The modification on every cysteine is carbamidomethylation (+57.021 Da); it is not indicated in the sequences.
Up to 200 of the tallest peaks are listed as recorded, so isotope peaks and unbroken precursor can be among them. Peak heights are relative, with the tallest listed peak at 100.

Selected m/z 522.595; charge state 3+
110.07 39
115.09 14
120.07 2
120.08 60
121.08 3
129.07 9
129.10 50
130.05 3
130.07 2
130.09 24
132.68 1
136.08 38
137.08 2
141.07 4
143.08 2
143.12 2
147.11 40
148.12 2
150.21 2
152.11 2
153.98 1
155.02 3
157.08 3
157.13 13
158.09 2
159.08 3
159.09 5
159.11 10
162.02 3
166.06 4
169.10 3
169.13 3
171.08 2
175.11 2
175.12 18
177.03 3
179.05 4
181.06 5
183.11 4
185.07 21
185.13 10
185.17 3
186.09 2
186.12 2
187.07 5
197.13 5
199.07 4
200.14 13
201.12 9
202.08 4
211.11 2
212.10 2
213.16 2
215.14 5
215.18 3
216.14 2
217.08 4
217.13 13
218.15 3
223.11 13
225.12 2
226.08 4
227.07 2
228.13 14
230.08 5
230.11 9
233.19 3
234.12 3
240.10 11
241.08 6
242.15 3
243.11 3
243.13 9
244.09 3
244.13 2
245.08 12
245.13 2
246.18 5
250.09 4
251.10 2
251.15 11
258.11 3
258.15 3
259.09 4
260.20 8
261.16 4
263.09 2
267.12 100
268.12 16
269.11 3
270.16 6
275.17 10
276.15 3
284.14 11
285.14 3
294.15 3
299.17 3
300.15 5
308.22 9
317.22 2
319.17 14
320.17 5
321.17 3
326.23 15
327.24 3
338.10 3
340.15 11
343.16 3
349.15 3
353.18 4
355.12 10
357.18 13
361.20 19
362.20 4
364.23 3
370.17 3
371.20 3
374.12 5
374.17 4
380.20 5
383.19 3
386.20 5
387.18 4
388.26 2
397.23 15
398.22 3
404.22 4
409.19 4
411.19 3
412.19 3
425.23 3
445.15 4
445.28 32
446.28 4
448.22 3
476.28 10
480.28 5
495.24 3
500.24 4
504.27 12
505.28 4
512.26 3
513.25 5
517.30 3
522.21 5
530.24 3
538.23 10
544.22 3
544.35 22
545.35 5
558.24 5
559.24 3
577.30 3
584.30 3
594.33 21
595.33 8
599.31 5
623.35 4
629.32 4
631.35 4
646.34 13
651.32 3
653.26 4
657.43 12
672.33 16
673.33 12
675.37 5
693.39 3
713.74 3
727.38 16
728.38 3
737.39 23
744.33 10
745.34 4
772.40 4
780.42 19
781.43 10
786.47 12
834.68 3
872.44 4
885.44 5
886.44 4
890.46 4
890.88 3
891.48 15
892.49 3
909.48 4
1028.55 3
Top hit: LADEEVESVNSFVK
Reliability: secure, 99%
Modified residues: none | Elemental formula: C68H108N16O26 | Share of listed intensity explained: 21% | Bond coverage: 11 of 13 | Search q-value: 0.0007 | Measured neutral mass: 1564.763 Da | Residues whose order the peaks leave open: L1-A2
Annotated peaks: 147.11 is y1 +K | 246.18 is y2 +V | 197.13 is y3^2+ +F | 480.28 is y4 +S | 594.33 is y5 +N | 693.39 is y6 +V | 780.42 is y7 +S | 909.48 is y8 +E | 185.13 is b2 +LA | 300.15 is b3 +D | 558.24 is b5 +EE | 129.10 is y1-H2O | 130.09 is y1-NH3 | 577.30 is y5-NH3 | 411.19 is b4-H2O | 157.13 is a2 | 530.24 is a5 | 120.08 is imm F | 121.08 is imm F 13C | 148.12 is y1 13C | 559.24 is b5 13C | 595.33 is y5 13C | 781.43 is y7 13C
Probably co-isolated: DRVEVQHALM[+15.9949]PFELQEK (4+), giving 276.15 is y2 | 404.22 is y3 | 517.30 is y4 | 646.34 is y5 | 727.38 is b6 | 890.46 is y7

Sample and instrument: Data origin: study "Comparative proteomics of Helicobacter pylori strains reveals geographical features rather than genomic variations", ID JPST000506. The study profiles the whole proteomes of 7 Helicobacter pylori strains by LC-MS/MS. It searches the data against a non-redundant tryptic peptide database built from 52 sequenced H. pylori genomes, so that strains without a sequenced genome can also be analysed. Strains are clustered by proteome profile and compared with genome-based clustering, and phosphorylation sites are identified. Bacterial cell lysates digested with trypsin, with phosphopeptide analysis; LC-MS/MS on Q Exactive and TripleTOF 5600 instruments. Conditions of this sample: organism: Helicobacter pylori. The peptides come from proteins digested with trypsin.